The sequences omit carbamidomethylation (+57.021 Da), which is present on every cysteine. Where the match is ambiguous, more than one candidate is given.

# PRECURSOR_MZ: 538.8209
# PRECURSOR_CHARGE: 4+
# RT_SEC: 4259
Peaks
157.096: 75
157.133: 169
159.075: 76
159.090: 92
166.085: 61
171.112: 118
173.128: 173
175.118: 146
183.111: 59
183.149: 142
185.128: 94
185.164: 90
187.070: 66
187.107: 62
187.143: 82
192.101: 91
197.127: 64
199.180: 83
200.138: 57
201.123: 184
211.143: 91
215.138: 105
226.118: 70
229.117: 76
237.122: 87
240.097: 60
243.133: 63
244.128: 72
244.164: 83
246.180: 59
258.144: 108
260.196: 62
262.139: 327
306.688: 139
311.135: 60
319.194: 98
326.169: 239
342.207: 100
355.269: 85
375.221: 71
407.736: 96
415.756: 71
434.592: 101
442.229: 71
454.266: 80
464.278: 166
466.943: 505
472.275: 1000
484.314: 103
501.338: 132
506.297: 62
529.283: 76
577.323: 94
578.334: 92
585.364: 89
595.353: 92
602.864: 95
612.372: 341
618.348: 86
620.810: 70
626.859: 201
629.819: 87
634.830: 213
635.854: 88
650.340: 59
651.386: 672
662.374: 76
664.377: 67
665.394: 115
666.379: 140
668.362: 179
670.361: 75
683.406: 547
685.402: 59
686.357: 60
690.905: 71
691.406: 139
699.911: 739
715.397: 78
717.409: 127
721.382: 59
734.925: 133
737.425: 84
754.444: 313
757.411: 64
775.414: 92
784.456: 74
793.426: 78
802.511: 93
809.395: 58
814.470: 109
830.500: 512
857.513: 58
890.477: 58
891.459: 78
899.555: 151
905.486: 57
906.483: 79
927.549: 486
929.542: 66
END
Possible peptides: {"KLIEQAAPPGVRAHVIPLDK": "almost certain"}
Modifications: none
Error: +0.8 ppm
Neutral mass: 2151.254 Da
Assignments: [(157.096, "internal-GV"), (183.149, "internal-IP-CO"), (201.123, "internal-LD-CO"), (211.143, "internal-IP"), (215.138, "internal-IE-CO"), (229.117, "internal-LD"), (243.133, "internal-IE"), (244.128, "y2-H2O"), (262.139, "y2"), (306.688, "b5(2+)"), (326.169, "internal-PLD"), (342.207, "b6(2+)"), (355.269, "b3"), (375.221, "y3"), (434.592, "y12(3+)"), (442.229, "internal-IEQA"), (454.266, "y4-H2O"), (466.943, "y13(3+)"), (472.275, "y4"), (484.314, "b4"), (585.364, "y5"), (602.864, "y11(2+)"), (612.372, "b5"), (618.348, "internal-PGVRAH"), (651.386, "y12(2+)"), (665.394, "b6-H2O"), (666.379, "b6-NH3"), (683.406, "b6"), (690.905, "y13-H2O(2+)"), (691.406, "y13-NH3(2+)"), (699.911, "y13(2+)"), (734.925, "b14(2+)"), (737.425, "b7-NH3"), (754.444, "b7"), (784.456, "b15(2+)")]

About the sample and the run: The enzyme used for digestion was trypsin. Fragment spectra were generated by HCD and measured on Q Exactive Plus.